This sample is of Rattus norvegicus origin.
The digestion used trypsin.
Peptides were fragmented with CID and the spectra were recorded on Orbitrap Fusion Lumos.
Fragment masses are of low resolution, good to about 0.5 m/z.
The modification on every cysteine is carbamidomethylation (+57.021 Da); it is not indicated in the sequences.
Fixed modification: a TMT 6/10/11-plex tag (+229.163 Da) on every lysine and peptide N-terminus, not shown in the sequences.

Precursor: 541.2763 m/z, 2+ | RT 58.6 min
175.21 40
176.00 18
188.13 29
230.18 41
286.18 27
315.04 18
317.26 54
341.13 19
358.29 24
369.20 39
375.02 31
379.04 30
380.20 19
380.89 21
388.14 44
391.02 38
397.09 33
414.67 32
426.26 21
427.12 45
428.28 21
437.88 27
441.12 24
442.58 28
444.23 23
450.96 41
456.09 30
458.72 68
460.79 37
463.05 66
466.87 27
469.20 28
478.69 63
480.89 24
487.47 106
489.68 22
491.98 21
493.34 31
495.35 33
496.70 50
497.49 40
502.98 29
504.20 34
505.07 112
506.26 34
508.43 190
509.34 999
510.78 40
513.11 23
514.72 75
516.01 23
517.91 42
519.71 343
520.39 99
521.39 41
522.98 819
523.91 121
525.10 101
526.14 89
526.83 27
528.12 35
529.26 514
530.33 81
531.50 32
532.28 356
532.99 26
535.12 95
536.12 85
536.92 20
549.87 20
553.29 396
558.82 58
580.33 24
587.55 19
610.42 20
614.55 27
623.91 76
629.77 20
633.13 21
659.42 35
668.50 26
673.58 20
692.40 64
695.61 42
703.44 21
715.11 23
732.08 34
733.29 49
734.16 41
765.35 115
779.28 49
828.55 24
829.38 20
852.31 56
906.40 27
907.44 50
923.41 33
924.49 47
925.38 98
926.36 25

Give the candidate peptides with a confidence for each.
SPDYSQR, fairly confident, 95%

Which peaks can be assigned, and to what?
175.21 (y1); 553.29 (y4); 765.35 (y6); 317.26 (b1); 529.26 (b3); 692.40 (b4); 907.44 (b6); 535.12 (y4-H2O); 532.28 (precursor-H2O++); 530.33 (b3 isotope)

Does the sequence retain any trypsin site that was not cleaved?
It has none.

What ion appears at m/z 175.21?
m/z 175.21 represents y1, namely the last residue (R), charge 1+.

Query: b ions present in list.
b1, b3, b4 and b6.